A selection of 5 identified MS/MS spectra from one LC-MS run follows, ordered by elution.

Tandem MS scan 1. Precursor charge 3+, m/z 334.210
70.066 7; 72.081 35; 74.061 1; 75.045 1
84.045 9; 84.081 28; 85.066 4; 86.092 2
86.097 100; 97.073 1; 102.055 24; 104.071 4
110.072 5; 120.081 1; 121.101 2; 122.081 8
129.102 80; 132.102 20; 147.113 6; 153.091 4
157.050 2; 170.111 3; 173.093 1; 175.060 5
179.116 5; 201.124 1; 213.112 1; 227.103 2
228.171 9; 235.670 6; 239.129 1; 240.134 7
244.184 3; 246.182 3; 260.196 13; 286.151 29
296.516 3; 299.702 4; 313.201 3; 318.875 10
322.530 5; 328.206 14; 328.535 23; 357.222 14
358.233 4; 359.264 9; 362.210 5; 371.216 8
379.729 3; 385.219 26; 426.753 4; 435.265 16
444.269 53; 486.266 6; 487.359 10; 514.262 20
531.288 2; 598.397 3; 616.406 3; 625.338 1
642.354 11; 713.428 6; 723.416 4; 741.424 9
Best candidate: REVEKVKL
Probability: 99%
Molecular formula: C44H81N13O13 | Matched intensity: 66% | Species: Homo sapiens | Precursor neutral mass: 999.608 Da
Fragment ions:
70.066 7 <unassigned>; 72.081 35 <Imm-V>; 74.061 1 <unassigned>; 75.045 1 <unassigned>
84.045 9 <Imm-E-H2O>; 84.081 28 <Imm-K-NH3>; 85.066 4 <unassigned>; 86.092 2 <unassigned>
86.097 100 <Imm-L/I>; 97.073 1 <unassigned>; 102.055 24 <Imm-E>; 104.071 4 <unassigned>
110.072 5 <unassigned>; 120.081 1 <unassigned>; 121.101 2 <unassigned>; 122.081 8 <unassigned>
129.102 80 <unassigned>; 132.102 20 <y1>; 147.113 6 <unassigned>; 153.091 4 <unassigned>
157.050 2 <unassigned>; 170.111 3 <unassigned>; 173.093 1 <unassigned>; 175.060 5 <unassigned>
179.116 5 <unassigned>; 201.124 1 <unassigned>; 213.112 1 <unassigned>; 227.103 2 <unassigned>
228.171 9 <internal KV>; 235.670 6 <y4-NH3++>; 239.129 1 <unassigned>; 240.134 7 <unassigned>
244.184 3 <y4++>; 246.182 3 <unassigned>; 260.196 13 <y2>; 286.151 29 <b2>
296.516 3 <unassigned>; 299.702 4 <y5-H2O++>; 313.201 3 <unassigned>; 318.875 10 <unassigned>
322.530 5 <unassigned>; 328.206 14 <p-H2O+++>; 328.535 23 <p-NH3+++>; 357.222 14 <a3>
358.233 4 <unassigned>; 359.264 9 <y3>; 362.210 5 <b6-H2O++>; 371.216 8 <b6++>
379.729 3 <unassigned>; 385.219 26 <b3>; 426.753 4 <b7-NH3++>; 435.265 16 <b7++>
444.269 53 <unassigned>; 486.266 6 <a4>; 487.359 10 <y4>; 514.262 20 <b4>
531.288 2 <unassigned>; 598.397 3 <y5-H2O>; 616.406 3 <y5>; 625.338 1 <unassigned>
642.354 11 <b5>; 713.428 6 <a6>; 723.416 4 <b6-H2O>; 741.424 9 <b6>

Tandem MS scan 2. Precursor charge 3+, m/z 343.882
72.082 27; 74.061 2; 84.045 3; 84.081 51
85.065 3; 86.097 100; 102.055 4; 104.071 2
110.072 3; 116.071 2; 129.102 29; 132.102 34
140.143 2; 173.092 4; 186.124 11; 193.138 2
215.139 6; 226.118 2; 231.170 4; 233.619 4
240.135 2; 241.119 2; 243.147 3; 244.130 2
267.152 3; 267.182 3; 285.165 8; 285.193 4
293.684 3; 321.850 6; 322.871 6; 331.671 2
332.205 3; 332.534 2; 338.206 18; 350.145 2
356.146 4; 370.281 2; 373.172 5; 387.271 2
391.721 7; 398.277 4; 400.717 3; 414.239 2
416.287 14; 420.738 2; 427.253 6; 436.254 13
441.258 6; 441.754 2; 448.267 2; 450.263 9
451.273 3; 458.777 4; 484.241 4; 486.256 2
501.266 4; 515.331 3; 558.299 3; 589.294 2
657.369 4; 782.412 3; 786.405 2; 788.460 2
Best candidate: KEDKIGKVL
Probability: 98%
Molecular formula: C46H84N12O14 | Matched intensity: 65% | Species: Homo sapiens | Precursor neutral mass: 1028.624 Da
Fragment ions:
72.082 27 <Imm-V>; 74.061 2 <unassigned>; 84.045 3 <Imm-E-H2O>; 84.081 51 <Imm-K-NH3>
85.065 3 <unassigned>; 86.097 100 <Imm-L/I>; 102.055 4 <Imm-E>; 104.071 2 <unassigned>
110.072 3 <unassigned>; 116.071 2 <unassigned>; 129.102 29 <unassigned>; 132.102 34 <y1>
140.143 2 <unassigned>; 173.092 4 <unassigned>; 186.124 11 <internal GK>; 193.138 2 <unassigned>
215.139 6 <unassigned>; 226.118 2 <unassigned>; 231.170 4 <y2>; 233.619 4 <unassigned>
240.135 2 <b2-H2O>; 241.119 2 <b2-NH3>; 243.147 3 <unassigned>; 244.130 2 <internal DK>
267.152 3 <unassigned>; 267.182 3 <unassigned>; 285.165 8 <unassigned>; 285.193 4 <internal GKV>
293.684 3 <unassigned>; 321.850 6 <unassigned>; 322.871 6 <unassigned>; 331.671 2 <unassigned>
332.205 3 <unassigned>; 332.534 2 <unassigned>; 338.206 18 <p-NH3+++>; 350.145 2 <unassigned>
356.146 4 <b3-NH3>; 370.281 2 <unassigned>; 373.172 5 <b3>; 387.271 2 <unassigned>
391.721 7 <b7-NH3++>; 398.277 4 <y4-H2O>; 400.717 3 <unassigned>; 414.239 2 <unassigned>
416.287 14 <y4>; 420.738 2 <unassigned>; 427.253 6 <unassigned>; 436.254 13 <unassigned>
441.258 6 <b8-NH3++>; 441.754 2 <unassigned>; 448.267 2 <unassigned>; 450.263 9 <unassigned>
451.273 3 <y8++>; 458.777 4 <unassigned>; 484.241 4 <b4-NH3>; 486.256 2 <internal EDKI>
501.266 4 <b4>; 515.331 3 <unassigned>; 558.299 3 <unassigned>; 589.294 2 <unassigned>
657.369 4 <unassigned>; 782.412 3 <unassigned>; 786.405 2 <unassigned>; 788.460 2 <unassigned>

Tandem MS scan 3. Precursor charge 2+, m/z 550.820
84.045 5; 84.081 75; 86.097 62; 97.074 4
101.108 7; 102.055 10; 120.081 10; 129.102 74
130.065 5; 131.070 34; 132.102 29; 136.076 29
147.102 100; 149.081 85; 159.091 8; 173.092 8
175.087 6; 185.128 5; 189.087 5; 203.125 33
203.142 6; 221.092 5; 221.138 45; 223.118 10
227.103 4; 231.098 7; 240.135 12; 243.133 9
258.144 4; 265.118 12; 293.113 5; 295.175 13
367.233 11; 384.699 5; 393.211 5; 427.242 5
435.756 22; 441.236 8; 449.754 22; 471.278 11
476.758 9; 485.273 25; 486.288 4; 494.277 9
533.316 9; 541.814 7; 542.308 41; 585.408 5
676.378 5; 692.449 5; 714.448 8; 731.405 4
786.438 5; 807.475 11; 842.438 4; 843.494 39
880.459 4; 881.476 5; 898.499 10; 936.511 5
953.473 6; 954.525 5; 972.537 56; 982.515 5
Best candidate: KEEERLIAL
Probability: 99%
Molecular formula: C48H85N13O16 | Matched intensity: 42% | Species: Homo sapiens | Precursor neutral mass: 1099.625 Da
Fragment ions:
84.045 5 <Imm-E-H2O>; 84.081 75 <Imm-K-NH3>; 86.097 62 <Imm-L/I>; 97.074 4 <unassigned>
101.108 7 <a1>; 102.055 10 <Imm-E>; 120.081 10 <unassigned>; 129.102 74 <unassigned>
130.065 5 <unassigned>; 131.070 34 <unassigned>; 132.102 29 <y1>; 136.076 29 <unassigned>
147.102 100 <unassigned>; 149.081 85 <unassigned>; 159.091 8 <unassigned>; 173.092 8 <unassigned>
175.087 6 <unassigned>; 185.128 5 <y2-H2O>; 189.087 5 <unassigned>; 203.125 33 <unassigned>
203.142 6 <unassigned>; 221.092 5 <unassigned>; 221.138 45 <unassigned>; 223.118 10 <unassigned>
227.103 4 <unassigned>; 231.098 7 <unassigned>; 240.135 12 <b2-H2O>; 243.133 9 <unassigned>
258.144 4 <b2>; 265.118 12 <unassigned>; 293.113 5 <unassigned>; 295.175 13 <unassigned>
367.233 11 <unassigned>; 384.699 5 <b6-NH3++>; 393.211 5 <b6++>; 427.242 5 <unassigned>
435.756 22 <unassigned>; 441.236 8 <b7-NH3++>; 449.754 22 <b7++>; 471.278 11 <unassigned>
476.758 9 <b8-NH3++>; 485.273 25 <b8++>; 486.288 4 <unassigned>; 494.277 9 <unassigned>
533.316 9 <unassigned>; 541.814 7 <p-H2O++>; 542.308 41 <p-NH3++>; 585.408 5 <y5>
676.378 5 <unassigned>; 692.449 5 <unassigned>; 714.448 8 <y6>; 731.405 4 <unassigned>
786.438 5 <unassigned>; 807.475 11 <unassigned>; 842.438 4 <unassigned>; 843.494 39 <y7>
880.459 4 <unassigned>; 881.476 5 <b7-NH3>; 898.499 10 <b7>; 936.511 5 <unassigned>
953.473 6 <unassigned>; 954.525 5 <y8-H2O>; 972.537 56 <y8>; 982.515 5 <unassigned>

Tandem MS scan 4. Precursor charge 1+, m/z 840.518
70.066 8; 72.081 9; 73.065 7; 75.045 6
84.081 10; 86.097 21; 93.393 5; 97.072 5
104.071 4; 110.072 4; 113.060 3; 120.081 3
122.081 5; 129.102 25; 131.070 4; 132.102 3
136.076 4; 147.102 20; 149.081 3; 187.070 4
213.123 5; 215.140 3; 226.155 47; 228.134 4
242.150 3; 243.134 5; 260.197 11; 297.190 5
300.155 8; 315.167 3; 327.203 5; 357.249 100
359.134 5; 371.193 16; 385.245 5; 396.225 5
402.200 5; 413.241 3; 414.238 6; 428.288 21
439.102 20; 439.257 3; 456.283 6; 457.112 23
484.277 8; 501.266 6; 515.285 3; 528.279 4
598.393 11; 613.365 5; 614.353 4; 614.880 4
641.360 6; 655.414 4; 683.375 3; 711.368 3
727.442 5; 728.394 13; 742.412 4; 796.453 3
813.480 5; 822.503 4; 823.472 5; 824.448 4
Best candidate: IEGLAPKL
Probability: 99%
Molecular formula: C39H69N9O11 | Matched intensity: 44% | Species: Homo sapiens | Precursor neutral mass: 839.511 Da
Fragment ions:
70.066 8 <Imm-P>; 72.081 9 <unassigned>; 73.065 7 <unassigned>; 75.045 6 <unassigned>
84.081 10 <Imm-K-NH3>; 86.097 21 <Imm-L/I>; 93.393 5 <unassigned>; 97.072 5 <unassigned>
104.071 4 <unassigned>; 110.072 4 <unassigned>; 113.060 3 <unassigned>; 120.081 3 <unassigned>
122.081 5 <unassigned>; 129.102 25 <unassigned>; 131.070 4 <unassigned>; 132.102 3 <y1>
136.076 4 <unassigned>; 147.102 20 <unassigned>; 149.081 3 <unassigned>; 187.070 4 <unassigned>
213.123 5 <unassigned>; 215.140 3 <a2>; 226.155 47 <unassigned>; 228.134 4 <unassigned>
242.150 3 <internal GLA>; 243.134 5 <b2>; 260.197 11 <y2>; 297.190 5 <unassigned>
300.155 8 <b3>; 315.167 3 <unassigned>; 327.203 5 <unassigned>; 357.249 100 <y3>
359.134 5 <unassigned>; 371.193 16 <internal EGLA>; 385.245 5 <a4>; 396.225 5 <unassigned>
402.200 5 <unassigned>; 413.241 3 <b4>; 414.238 6 <unassigned>; 428.288 21 <y4>
439.102 20 <unassigned>; 439.257 3 <unassigned>; 456.283 6 <a5>; 457.112 23 <unassigned>
484.277 8 <b5>; 501.266 6 <unassigned>; 515.285 3 <unassigned>; 528.279 4 <unassigned>
598.393 11 <y6>; 613.365 5 <unassigned>; 614.353 4 <unassigned>; 614.880 4 <unassigned>
641.360 6 <unassigned>; 655.414 4 <unassigned>; 683.375 3 <unassigned>; 711.368 3 <unassigned>
727.442 5 <y7>; 728.394 13 <unassigned>; 742.412 4 <unassigned>; 796.453 3 <unassigned>
813.480 5 <unassigned>; 822.503 4 <p-H2O>; 823.472 5 <unassigned>; 824.448 4 <unassigned>

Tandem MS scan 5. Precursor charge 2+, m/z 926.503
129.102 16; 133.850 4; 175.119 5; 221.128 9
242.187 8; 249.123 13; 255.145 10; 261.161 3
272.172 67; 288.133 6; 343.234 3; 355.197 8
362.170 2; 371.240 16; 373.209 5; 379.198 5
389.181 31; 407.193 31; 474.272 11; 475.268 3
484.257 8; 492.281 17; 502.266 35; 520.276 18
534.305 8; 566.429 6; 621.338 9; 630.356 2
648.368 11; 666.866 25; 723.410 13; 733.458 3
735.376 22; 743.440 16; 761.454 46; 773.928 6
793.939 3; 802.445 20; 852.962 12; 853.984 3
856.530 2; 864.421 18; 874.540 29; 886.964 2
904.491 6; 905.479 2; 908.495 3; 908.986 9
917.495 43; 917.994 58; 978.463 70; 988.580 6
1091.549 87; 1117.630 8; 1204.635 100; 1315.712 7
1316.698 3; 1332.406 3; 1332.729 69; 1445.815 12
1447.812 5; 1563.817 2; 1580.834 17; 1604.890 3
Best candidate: FTGTIKLLNENSYVPR
Probability: 99%
Molecular formula: C84H134N22O25 | Matched intensity: 91% | Species: Homo sapiens | Precursor neutral mass: 1850.991 Da
Fragment ions:
129.102 16 <unassigned>; 133.850 4 <unassigned>; 175.119 5 <y1>; 221.128 9 <a2>
242.187 8 <internal IK>; 249.123 13 <b2>; 255.145 10 <y2-NH3>; 261.161 3 <unassigned>
272.172 67 <y2>; 288.133 6 <b3-H2O>; 343.234 3 <internal TIK>; 355.197 8 <unassigned>
362.170 2 <unassigned>; 371.240 16 <y3>; 373.209 5 <internal TGTI>; 379.198 5 <a4>
389.181 31 <b4-H2O>; 407.193 31 <b4>; 474.272 11 <unassigned>; 475.268 3 <unassigned>
484.257 8 <unassigned>; 492.281 17 <a5>; 502.266 35 <b5-H2O>; 520.276 18 <b5>
534.305 8 <y4>; 566.429 6 <unassigned>; 621.338 9 <y5>; 630.356 2 <b6-H2O>
648.368 11 <b6>; 666.866 25 <y11++>; 723.410 13 <y12++>; 733.458 3 <a7>
735.376 22 <y6>; 743.440 16 <b7-H2O>; 761.454 46 <b7>; 773.928 6 <y13++>
793.939 3 <y14-NH3++>; 802.445 20 <y14++>; 852.962 12 <y15++>; 853.984 3 <unassigned>
856.530 2 <b8-H2O>; 864.421 18 <y7>; 874.540 29 <b8>; 886.964 2 <unassigned>
904.491 6 <unassigned>; 905.479 2 <unassigned>; 908.495 3 <unassigned>; 908.986 9 <unassigned>
917.495 43 <p-H2O++>; 917.994 58 <p-NH3++>; 978.463 70 <y8>; 988.580 6 <b9>
1091.549 87 <y9>; 1117.630 8 <b10>; 1204.635 100 <y10>; 1315.712 7 <y11-NH3>
1316.698 3 <unassigned>; 1332.406 3 <unassigned>; 1332.729 69 <y11>; 1445.815 12 <y12>
1447.812 5 <unassigned>; 1563.817 2 <b14-NH3>; 1580.834 17 <b14>; 1604.890 3 <unassigned>

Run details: Taxonomy: Homo sapiens. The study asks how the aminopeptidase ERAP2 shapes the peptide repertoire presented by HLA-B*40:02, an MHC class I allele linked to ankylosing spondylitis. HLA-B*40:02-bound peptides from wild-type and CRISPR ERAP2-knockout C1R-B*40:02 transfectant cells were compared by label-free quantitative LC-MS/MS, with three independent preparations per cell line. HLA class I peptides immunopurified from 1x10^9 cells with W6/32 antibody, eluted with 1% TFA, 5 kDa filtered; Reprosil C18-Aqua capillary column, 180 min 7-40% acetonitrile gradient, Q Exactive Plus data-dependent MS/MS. Experimental condition: strain: HMy2.C1R transfected with HLA-B*40:02; material: B lymphoblastoid cells; extract: HLA class I-bound peptides (W6/32 immunoaffinity, acid elution). Digestion protocol: none (no protease). Peptides were fragmented with HCD.